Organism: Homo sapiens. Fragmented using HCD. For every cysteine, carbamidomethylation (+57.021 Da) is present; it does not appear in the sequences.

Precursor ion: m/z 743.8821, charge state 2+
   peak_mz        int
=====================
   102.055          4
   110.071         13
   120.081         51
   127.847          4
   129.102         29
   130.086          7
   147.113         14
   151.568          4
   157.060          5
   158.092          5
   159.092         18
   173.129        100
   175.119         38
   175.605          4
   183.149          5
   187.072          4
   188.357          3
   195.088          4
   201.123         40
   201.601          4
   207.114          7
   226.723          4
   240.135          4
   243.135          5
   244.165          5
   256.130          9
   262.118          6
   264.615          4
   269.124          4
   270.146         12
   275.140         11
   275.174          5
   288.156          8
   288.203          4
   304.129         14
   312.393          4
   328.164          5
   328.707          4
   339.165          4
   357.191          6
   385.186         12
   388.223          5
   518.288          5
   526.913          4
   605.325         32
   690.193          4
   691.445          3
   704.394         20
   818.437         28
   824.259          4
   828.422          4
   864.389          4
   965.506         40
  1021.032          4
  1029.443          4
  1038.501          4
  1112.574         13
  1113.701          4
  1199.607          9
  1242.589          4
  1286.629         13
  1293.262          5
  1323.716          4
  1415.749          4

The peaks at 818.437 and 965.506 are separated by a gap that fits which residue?
Gap of 147.069 observed, consistent with residue mass 147.068 for phenylalanine (F).

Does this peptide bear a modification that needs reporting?
No modifications to list.

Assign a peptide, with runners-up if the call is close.
- SLSSFFNVSTLER, probability 0.99

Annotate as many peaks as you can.
102.055 = imm(E); 120.081 = imm(F); 158.092 = y1-NH3; 173.129 = a2; 175.119 = y1; 201.123 = b2; 243.135 = internal LE; 262.118 = internal FN; 270.146 = b3-H2O; 288.156 = b3; 518.288 = y4; 605.325 = y5; 704.394 = y6; 818.437 = y7; 965.506 = y8; 1112.574 = y9; 1199.607 = y10; 1286.629 = y11

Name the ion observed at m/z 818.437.
m/z 818.437, ion y7, the last 7 residues (NVSTLER), charge 1+.